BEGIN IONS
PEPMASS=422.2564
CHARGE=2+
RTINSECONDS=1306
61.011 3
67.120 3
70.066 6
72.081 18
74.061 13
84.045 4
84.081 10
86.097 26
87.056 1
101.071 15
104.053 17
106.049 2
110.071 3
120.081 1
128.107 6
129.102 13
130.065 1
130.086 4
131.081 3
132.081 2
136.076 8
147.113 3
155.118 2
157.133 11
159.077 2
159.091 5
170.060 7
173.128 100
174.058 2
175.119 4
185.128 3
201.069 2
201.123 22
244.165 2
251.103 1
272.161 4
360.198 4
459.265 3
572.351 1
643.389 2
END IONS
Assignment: TVALVGQR - 99%
Mods: none
Elemental formula: C36H66N12O11
Calculated mass: 842.4974 Da
Cleavages seen: 5 of 7
From protein: Uroporphyrinogen-III synthase HemD family protein (BG04_4864, A0A0B6ATX3)
Protein positions: 8-15
Measured neutral mass: 842.498 Da
Identified fragments:
72.081  imm(V)
74.061  a1+
84.045  imm(Q-NH3)
86.097  imm(L/I)
101.071  imm(Q)
157.133  AL-CO internal
173.128  a2+
175.119  y1+
185.128  AL internal
201.123  b2+
244.165  a3+
272.161  b3+
360.198  y3+
459.265  y4+
572.351  y5+
643.389  y6+

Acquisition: Species sampled: Priestia megaterium NBRC 15308 = ATCC 14581. Sample details: strain: NBRC 15308 (ATCC 14581). The digestion used trypsin. Acquisition instrument: Q Exactive.